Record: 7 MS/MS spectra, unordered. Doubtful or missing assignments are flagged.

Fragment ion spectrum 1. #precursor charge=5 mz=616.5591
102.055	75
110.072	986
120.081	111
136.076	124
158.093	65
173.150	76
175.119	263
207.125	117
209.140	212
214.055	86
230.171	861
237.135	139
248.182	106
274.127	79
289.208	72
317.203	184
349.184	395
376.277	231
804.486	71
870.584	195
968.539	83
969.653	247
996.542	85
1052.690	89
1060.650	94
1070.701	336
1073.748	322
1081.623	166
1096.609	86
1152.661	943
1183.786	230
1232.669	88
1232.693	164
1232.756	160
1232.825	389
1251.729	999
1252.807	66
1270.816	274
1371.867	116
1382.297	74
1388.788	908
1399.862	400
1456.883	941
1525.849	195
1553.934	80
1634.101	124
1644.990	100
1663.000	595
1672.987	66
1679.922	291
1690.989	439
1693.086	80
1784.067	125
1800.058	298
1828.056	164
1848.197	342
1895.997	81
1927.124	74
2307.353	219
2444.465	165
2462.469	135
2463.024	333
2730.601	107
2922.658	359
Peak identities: {"immonium E": 102.055, "immonium H": 110.072, "immonium F": 120.081, "y1-NH3": 158.093, "y1": 175.119, "int HV-CO": 209.140, "cleaved tag": 230.171, "int HV": 237.135, "a1": 289.208, "b1": 317.203, "y3": 349.184, "b4": 870.584, "y6": 968.539, "b5": 969.653, "b6-H2O": 1052.690, "b6": 1070.701, "y7": 1081.623, "y8": 1152.661, "b7": 1183.786, "y9": 1251.729, "b8-H2O": 1252.807, "b8": 1270.816, "a9": 1371.867, "y10": 1388.788, "b9": 1399.862, "b10": 1456.883, "y11": 1525.849, "b11": 1553.934, "a12": 1663.000, "b12-H2O": 1672.987, "y13": 1679.922, "b12": 1690.989, "a13": 1800.058, "b13": 1828.056, "y15": 1895.997, "b14": 1927.124, "b19": 2730.601}
Match: [TMT6plex]-SPVK[TMT6plex]VTLSEGPHHVALFK[TMT6plex]DSSR - very strong, 99%

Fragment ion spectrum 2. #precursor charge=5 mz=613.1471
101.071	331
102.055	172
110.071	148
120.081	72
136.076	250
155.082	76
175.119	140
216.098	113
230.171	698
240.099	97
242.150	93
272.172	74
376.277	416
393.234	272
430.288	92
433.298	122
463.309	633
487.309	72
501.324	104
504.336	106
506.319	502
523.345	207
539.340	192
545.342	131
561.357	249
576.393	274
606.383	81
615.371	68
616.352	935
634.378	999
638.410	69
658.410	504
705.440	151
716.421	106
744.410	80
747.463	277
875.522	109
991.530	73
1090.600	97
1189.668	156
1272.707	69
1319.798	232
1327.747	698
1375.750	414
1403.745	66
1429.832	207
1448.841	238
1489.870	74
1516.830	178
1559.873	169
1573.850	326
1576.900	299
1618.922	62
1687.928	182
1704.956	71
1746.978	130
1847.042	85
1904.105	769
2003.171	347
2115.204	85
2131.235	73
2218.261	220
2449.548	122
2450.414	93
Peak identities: {"immonium Q": 101.071, "immonium E": 102.055, "y1": 175.119, "cleaved tag": 230.171, "b2": 430.288, "b3": 501.324, "y5": 545.342, "b4": 616.352, "y13": 1904.105, "y14": 2003.171, "y15": 2131.235, "y16": 2218.261}
Match: [TMT6plex]-SLADVESQVSAQNK[TMT6plex]EK[TMT6plex]DTVLGR - strong, 90%

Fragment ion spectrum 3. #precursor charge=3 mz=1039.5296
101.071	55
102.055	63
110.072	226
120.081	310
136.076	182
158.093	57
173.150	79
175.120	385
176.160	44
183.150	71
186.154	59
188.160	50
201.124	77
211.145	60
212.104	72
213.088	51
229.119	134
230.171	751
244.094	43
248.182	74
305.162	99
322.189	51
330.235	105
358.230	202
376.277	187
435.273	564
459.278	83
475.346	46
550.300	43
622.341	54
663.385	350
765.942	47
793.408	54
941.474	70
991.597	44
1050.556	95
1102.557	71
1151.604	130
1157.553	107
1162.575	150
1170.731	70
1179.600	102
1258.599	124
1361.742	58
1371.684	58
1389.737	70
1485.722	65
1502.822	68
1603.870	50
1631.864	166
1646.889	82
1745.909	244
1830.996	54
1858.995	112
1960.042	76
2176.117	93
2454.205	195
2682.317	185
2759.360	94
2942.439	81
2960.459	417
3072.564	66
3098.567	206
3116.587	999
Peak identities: {"immonium Q": 101.071, "immonium E": 102.055, "immonium F": 120.081, "immonium Y": 136.076, "y1-NH3": 158.093, "y1": 175.120, "int PL-CO": 183.150, "int DL-CO": 201.124, "int PL": 211.145, "int DL": 229.119, "cleaved tag": 230.171, "int EN": 244.094, "y2-NH3": 305.162, "y2": 322.189, "a1": 330.235, "b1": 358.230, "y3": 435.273, "b2": 459.278, "y4": 550.300, "b3": 622.341, "y5": 663.385, "b5": 793.408, "y7": 941.474, "b7": 1050.556, "a8": 1151.604, "y9": 1157.553, "b8": 1179.600, "y10": 1258.599, "a10": 1361.742, "y11": 1371.684, "b10": 1389.737, "y12": 1485.722, "b11": 1502.822, "a12": 1603.870, "b12": 1631.864, "b13": 1745.909, "a14": 1830.996, "b14": 1858.995, "b15": 1960.042, "b17": 2176.117, "b19": 2454.205, "b21": 2682.317, "y23": 2759.360, "p": 3116.587}
Match: [TMT6plex]-QTYGNTREPLLENLTSEYDLDLFR - very strong, 99%

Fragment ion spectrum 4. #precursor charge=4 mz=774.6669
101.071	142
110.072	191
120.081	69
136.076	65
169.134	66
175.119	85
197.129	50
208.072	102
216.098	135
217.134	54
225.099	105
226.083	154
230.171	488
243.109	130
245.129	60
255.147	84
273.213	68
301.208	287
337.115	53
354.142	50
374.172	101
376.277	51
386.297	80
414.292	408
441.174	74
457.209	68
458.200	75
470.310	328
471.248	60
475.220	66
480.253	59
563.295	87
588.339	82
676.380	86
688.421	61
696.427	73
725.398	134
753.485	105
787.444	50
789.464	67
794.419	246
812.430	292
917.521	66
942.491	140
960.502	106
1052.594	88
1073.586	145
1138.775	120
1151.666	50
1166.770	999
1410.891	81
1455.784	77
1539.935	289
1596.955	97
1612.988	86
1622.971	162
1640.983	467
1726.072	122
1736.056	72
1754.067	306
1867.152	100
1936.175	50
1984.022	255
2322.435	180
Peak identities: {"immonium Q": 101.071, "immonium H": 110.072, "immonium F": 120.081, "immonium Y": 136.076, "y1": 175.119, "cleaved tag": 230.171, "y2-NH3": 255.147, "y5": 563.295, "y6": 676.380, "y7": 789.464, "y16-NH3^2": 812.430, "y8": 917.521, "b10": 1455.784}
Match: [TMT6plex]-LYVELHRGEELGGGQDPVQLLSGFPR - weak, 60%; alternatively something unlisted - weak, 40%

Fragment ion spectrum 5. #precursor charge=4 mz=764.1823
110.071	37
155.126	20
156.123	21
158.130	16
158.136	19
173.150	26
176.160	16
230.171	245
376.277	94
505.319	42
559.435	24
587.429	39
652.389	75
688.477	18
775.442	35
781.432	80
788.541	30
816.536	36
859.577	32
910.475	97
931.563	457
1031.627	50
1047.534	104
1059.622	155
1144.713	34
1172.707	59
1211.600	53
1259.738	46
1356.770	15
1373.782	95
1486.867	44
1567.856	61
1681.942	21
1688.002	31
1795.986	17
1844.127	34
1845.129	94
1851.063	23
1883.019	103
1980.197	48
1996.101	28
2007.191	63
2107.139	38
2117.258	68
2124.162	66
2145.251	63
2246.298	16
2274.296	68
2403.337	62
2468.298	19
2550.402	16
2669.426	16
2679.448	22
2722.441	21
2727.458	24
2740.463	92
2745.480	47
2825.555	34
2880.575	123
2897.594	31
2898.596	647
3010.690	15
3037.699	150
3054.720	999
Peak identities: {"immonium H": 110.071, "cleaved tag": 230.171, "y1": 376.277, "y2": 505.319, "a1": 559.435, "b1": 587.429, "y3": 652.389, "b2": 688.477, "y4": 781.432, "a3": 788.541, "b3": 816.536, "y5": 910.475, "b4": 931.563, "a5": 1031.627, "y6": 1047.534, "b5": 1059.622, "a6": 1144.713, "b6": 1172.707, "b7": 1259.738, "b8": 1373.782, "b9": 1486.867, "y8": 1567.856, "b10": 1844.127, "b11": 2007.191}
Match: [TMT6plex]-K[TMT6plex]TQDQISNIK[TMT6plex]YHEEFEK[TMT6plex] - very strong, 99%

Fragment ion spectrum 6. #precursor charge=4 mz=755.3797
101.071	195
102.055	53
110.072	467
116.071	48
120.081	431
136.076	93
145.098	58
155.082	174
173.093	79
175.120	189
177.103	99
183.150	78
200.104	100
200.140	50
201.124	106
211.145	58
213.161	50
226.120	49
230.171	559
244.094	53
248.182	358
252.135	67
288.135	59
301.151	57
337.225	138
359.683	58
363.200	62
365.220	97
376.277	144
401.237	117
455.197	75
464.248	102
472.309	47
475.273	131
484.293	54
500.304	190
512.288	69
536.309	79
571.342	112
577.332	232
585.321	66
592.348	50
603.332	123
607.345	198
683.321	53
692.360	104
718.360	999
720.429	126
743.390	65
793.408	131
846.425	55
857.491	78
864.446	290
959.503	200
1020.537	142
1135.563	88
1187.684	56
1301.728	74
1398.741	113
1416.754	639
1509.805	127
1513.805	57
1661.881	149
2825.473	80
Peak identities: {"immonium Q": 101.071, "immonium F": 120.081, "y1": 175.120, "cleaved tag": 230.171, "int ADG": 244.094, "int PGP": 252.135, "y3": 363.200, "int PGPL": 365.220, "y4": 464.248, "b3": 475.273, "int PGPLF": 512.288, "y5": 577.332, "b4-H2O": 585.321, "b4": 603.332, "y6": 692.360, "b5": 718.360, "y7": 793.408, "y8": 864.446, "b7": 959.503, "y10": 1020.537, "y11": 1135.563}
Match: [TMT6plex]-SGTQDIQPGPLFNNNADGVATDITSTR - very strong, 99%

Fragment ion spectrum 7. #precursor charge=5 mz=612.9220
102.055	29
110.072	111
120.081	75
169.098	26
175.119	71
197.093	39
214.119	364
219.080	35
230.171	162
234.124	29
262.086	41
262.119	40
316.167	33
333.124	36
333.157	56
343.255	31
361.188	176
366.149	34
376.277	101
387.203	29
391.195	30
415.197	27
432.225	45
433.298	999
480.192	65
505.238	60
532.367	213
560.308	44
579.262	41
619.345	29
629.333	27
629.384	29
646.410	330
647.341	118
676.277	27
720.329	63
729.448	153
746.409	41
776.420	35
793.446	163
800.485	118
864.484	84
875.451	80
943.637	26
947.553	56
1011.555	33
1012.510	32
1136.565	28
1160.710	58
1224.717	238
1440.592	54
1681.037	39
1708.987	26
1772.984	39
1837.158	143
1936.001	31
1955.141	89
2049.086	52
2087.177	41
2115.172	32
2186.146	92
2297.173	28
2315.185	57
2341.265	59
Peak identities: {"immonium E": 102.055, "immonium H": 110.072, "y1": 175.119, "cleaved tag": 230.171, "b1": 343.255, "y3": 391.195, "y4": 505.238, "b3": 560.308, "a4": 619.345, "b4-H2O": 629.333, "b4": 647.341, "y6": 720.329, "b5": 746.409, "b6": 875.451, "int LK[TMT6plex]K[TMT6plex]D": 943.637, "b7": 1012.510, "y12": 1936.001, "b11": 1955.141, "y13": 2049.086, "a12": 2087.177, "b12": 2115.172, "y14": 2186.146, "y15-H2O": 2297.173, "y15": 2315.185, "b14": 2341.265}
Match: [TMT6plex]-LC[Carbamidomethyl]GSVEHLK[TMT6plex]K[TMT6plex]DC[Carbamidomethyl]PESQNSER - very strong, 99%

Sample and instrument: Biological source: Homo sapiens. The digest was prepared with trypsin. MS/MS acquired on Q Exactive HF-X. The software merged each recognised isotope cluster into one peak at charge 1.